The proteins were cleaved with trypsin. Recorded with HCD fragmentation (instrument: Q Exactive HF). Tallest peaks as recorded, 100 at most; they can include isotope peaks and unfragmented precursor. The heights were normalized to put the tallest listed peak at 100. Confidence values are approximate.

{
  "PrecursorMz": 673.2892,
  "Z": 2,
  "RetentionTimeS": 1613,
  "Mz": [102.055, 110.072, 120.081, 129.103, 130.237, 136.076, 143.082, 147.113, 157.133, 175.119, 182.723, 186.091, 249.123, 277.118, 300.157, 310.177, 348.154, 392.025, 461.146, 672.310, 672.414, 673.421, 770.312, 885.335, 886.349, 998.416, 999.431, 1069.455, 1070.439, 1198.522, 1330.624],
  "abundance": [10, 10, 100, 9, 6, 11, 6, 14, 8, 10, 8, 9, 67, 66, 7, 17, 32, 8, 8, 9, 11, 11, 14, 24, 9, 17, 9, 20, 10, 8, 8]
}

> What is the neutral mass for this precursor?
In daltons, 1344.564, from (m/z − 1.00728) × 2.

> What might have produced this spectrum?
FEALDC(+57.02)GQDYK (high)

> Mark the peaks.
102.055 = imm E; 120.081 = imm F; 129.103 = y1-H2O; 136.076 = imm Y; 147.113 = y1; 249.123 = a2; 277.118 = b2; 300.157 = internal-ALD; 310.177 = y2; 348.154 = b3; 461.146 = internal-DC(+57.02)GQ; 770.312 = y6; 885.335 = y7; 998.416 = y8; 1069.455 = y9; 1198.522 = y10